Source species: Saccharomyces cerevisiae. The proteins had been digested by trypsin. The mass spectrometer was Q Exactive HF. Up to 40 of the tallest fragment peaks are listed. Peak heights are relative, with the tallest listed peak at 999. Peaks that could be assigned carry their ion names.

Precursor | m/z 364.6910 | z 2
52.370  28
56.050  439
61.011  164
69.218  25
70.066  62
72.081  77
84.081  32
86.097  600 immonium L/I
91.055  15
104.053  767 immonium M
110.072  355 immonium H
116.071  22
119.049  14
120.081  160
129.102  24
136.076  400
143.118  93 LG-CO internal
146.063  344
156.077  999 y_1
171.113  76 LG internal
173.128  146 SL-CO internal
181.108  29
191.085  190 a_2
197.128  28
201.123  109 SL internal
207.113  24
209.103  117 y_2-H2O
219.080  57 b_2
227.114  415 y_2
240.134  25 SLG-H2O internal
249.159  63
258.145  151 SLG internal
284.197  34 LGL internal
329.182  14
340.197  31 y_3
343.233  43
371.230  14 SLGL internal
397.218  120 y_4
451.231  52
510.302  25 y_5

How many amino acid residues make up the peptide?
7 amino acid residues.

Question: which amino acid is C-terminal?
H = histidine.

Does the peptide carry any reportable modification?
Modifications to report: none.

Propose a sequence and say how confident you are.
1) MSLGLAH | 0.98

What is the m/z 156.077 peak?
m/z 156.077 is y_1: the last residue (H), charge 1+.

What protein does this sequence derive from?
Nucleolar protein 58 (NOP58, Q12499), residues 139 to 145.